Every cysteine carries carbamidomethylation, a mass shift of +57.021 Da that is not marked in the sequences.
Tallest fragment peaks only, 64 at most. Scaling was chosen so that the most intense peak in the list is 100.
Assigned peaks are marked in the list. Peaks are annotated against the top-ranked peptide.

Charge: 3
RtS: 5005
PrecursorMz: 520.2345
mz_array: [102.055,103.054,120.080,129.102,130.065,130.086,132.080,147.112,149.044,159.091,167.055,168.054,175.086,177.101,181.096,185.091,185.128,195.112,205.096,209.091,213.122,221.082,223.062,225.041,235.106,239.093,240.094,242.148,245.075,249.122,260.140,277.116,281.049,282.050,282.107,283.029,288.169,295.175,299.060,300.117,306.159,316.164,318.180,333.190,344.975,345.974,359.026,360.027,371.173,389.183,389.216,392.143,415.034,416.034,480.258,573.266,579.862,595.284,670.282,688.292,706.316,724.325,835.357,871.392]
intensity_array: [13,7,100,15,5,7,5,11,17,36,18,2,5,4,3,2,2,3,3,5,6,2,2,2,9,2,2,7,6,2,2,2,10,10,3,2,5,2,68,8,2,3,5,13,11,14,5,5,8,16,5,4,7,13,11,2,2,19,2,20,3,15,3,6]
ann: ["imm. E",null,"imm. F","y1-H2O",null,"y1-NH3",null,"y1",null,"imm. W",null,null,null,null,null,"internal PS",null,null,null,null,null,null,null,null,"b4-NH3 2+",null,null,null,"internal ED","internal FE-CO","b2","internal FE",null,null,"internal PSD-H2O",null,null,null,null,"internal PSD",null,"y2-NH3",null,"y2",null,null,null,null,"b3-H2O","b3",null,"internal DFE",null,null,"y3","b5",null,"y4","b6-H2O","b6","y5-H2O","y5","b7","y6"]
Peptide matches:
1. KMEPSDFEDFWK [0.99]
Modified residues: none
Molecular formula: C72H99N15O22S
Calculated mass: 1557.6810 Da
Matched intensity: 56%
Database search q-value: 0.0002
Protein match: BMA-ENPL-1, isoform b (bma-enpl-1, A0A1P6C609)
Position in protein: 478-489
Protein's organism: Brugia malayi
Measured neutral mass: 1557.682 Da

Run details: Organism of origin: Brugia malayi. Sample conditions: material: whole worms; time: adult female; treatment: PNGase F deglycosylation in 18O water; extract: total tryptic peptides (no enrichment). enzyme=trypsin. Which instrument and fragmentation? Q Exactive and HCD.